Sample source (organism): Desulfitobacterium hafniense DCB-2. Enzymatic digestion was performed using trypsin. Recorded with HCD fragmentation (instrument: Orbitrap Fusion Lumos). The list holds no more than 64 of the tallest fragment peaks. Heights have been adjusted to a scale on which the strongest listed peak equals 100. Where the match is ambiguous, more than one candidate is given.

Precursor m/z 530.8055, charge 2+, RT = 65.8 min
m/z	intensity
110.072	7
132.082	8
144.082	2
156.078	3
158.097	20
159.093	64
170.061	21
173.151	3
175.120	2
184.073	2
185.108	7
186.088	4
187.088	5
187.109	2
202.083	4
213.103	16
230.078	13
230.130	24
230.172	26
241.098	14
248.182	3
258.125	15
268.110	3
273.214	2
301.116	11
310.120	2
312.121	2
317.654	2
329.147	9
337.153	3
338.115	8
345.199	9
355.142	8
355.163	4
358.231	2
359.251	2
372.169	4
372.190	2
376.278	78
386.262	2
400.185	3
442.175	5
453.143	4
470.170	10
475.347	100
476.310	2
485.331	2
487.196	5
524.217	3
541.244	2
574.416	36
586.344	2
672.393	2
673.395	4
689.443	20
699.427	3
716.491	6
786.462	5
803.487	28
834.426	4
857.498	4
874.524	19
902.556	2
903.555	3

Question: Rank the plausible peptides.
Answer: WANDVVK[+229.1629] 0.99

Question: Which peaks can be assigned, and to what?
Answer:
y1: 376.28
y2: 475.35
y3: 574.42
y4: 689.44
y5: 803.49
y6: 874.52
b2: 258.13
b3: 372.17
b4: 487.20
y1-NH3: 359.25
y5-NH3: 786.46
y6-NH3: 857.50
b3-NH3: 355.14
b4-NH3: 470.17
a2: 230.13
internal-AN: 186.09
internal-ND-CO: 202.08
internal-ND: 230.08
internal-AND: 301.12
internal-NDV: 329.15
internal-ANDV: 400.19
immonium W: 159.09
tag ion: 230.17

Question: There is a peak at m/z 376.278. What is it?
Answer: m/z 376.278: y1, the last residue (K), charge 1+.

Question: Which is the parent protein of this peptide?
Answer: Citryl-CoA lyase (Dhaf_3086, B8G048), residues 243 to 249.

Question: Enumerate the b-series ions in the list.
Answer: b2, b3 and b4.